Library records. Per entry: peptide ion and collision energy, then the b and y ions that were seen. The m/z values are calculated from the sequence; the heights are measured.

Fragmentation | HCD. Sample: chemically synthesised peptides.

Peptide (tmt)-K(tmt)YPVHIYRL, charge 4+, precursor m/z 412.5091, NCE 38
m_z:288.203 I:3 ann:y2+
m_z:294.218 I:35 ann:b1++
m_z:351.208 I:7 ann:y5++
m_z:375.749 I:100 ann:b2++
m_z:424.276 I:18 ann:b3++
m_z:451.266 I:51 ann:y3+
m_z:473.810 I:35 ann:b4++
m_z:542.339 I:4 ann:b5++
m_z:564.350 I:30 ann:y4+
m_z:587.428 I:3 ann:b1+
m_z:701.409 I:13 ann:y5+
m_z:750.491 I:2 ann:b2+
m_z:800.478 I:1 ann:y6+
m_z:946.613 I:1 ann:b4+

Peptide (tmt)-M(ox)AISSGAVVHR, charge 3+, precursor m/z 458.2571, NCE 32
m_z:156.593 I:2 ann:y2++
m_z:175.119 I:45 ann:y1+
m_z:206.127 I:8 ann:y3++
m_z:255.661 I:11 ann:y4++
m_z:291.180 I:6 ann:y5++
m_z:312.178 I:35 ann:y2+
m_z:319.690 I:7 ann:y6++
m_z:363.206 I:9 ann:y7++
m_z:377.206 I:40 ann:b1+
m_z:406.722 I:5 ann:y8++
m_z:411.246 I:78 ann:y3+
m_z:448.243 I:100 ann:b2+
m_z:510.315 I:63 ann:y4+
m_z:561.327 I:39 ann:b3+
m_z:581.352 I:25 ann:y5+
m_z:638.373 I:63 ann:y6+
m_z:648.359 I:24 ann:b4+
m_z:725.405 I:50 ann:y7+
m_z:735.391 I:6 ann:b5+
m_z:792.412 I:33 ann:b6+
m_z:812.437 I:72 ann:y8+
m_z:863.449 I:29 ann:b7+
m_z:962.518 I:5 ann:b8+

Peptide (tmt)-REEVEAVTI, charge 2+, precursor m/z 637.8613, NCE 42
m_z:132.102 I:16 ann:y1+
m_z:233.150 I:27 ann:y2+
m_z:372.216 I:7 ann:b4++
m_z:386.271 I:6 ann:b1+
m_z:436.737 I:100 ann:b5++
m_z:472.256 I:52 ann:b6++
m_z:515.314 I:3 ann:b2+
m_z:521.790 I:9 ann:b7++
m_z:644.357 I:8 ann:b3+
m_z:743.425 I:4 ann:b4+
m_z:872.468 I:37 ann:b5+
m_z:943.505 I:24 ann:b6+
m_z:1042.573 I:3 ann:b7+

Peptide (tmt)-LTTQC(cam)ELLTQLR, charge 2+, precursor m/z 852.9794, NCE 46
m_z:175.119 I:100 ann:y1+
m_z:288.203 I:17 ann:y2+
m_z:343.254 I:98 ann:b1+
m_z:416.262 I:10 ann:y3+
m_z:444.302 I:43 ann:b2+
m_z:545.350 I:32 ann:b3+
m_z:630.393 I:10 ann:y5+
m_z:673.408 I:53 ann:b4+
m_z:743.477 I:21 ann:y6+
m_z:833.439 I:26 ann:b5+
m_z:872.520 I:9 ann:y7+
m_z:962.481 I:61 ann:b6+
m_z:1032.551 I:8 ann:y8+
m_z:1075.566 I:15 ann:b7+
m_z:1160.609 I:5 ann:y9+
m_z:1188.650 I:3 ann:b8+
m_z:1261.657 I:5 ann:y10+
m_z:1362.705 I:5 ann:y11+

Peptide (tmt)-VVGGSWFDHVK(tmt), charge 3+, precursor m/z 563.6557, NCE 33
m_z:306.705 I:59 ann:y3++
m_z:329.239 I:13 ann:b1+
m_z:364.219 I:23 ann:y4++
m_z:376.276 I:100 ann:y1+
m_z:428.307 I:8 ann:b2+
m_z:437.753 I:13 ann:y5++
m_z:475.344 I:80 ann:y2+
m_z:485.328 I:5 ann:b3+
m_z:530.792 I:6 ann:y6++
m_z:602.819 I:2 ann:y8++
m_z:607.811 I:37 ann:b9++
m_z:612.403 I:31 ann:y3+
m_z:629.382 I:44 ann:b5+
m_z:631.330 I:7 ann:y9++
m_z:657.346 I:9 ann:b10++
m_z:680.864 I:10 ann:y10++
m_z:727.430 I:25 ann:y4+
m_z:815.461 I:32 ann:b6+
m_z:874.498 I:8 ann:y5+
m_z:962.530 I:9 ann:b7+
m_z:1077.557 I:40 ann:b8+

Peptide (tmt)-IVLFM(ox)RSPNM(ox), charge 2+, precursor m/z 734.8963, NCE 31
m_z:166.053 I:5 ann:y1+
m_z:280.096 I:3 ann:y2+
m_z:343.254 I:100 ann:b1+
m_z:377.149 I:31 ann:y3+
m_z:442.323 I:67 ann:b2+
m_z:464.181 I:12 ann:y4+
m_z:503.309 I:19 ann:b6++
m_z:546.826 I:22 ann:b7++
m_z:555.407 I:42 ann:b3+
m_z:620.282 I:5 ann:y5+
m_z:652.373 I:24 ann:b9++
m_z:767.317 I:6 ann:y6+
m_z:849.511 I:5 ann:b5+
m_z:914.386 I:10 ann:y7+
m_z:1027.470 I:11 ann:y8+
m_z:1126.538 I:18 ann:y9+

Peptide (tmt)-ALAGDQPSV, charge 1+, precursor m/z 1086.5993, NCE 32
m_z:205.118 I:3 ann:y2+
m_z:301.207 I:23 ann:b1+
m_z:302.171 I:9 ann:y3+
m_z:414.291 I:30 ann:b2+
m_z:430.230 I:1 ann:y4+
m_z:485.328 I:26 ann:b3+
m_z:542.350 I:9 ann:b4+
m_z:657.377 I:100 ann:b5+
m_z:673.315 I:1 ann:y7+
m_z:785.435 I:51 ann:b6+
m_z:786.399 I:2 ann:y8+
m_z:882.488 I:3 ann:b7+
m_z:969.520 I:4 ann:b8+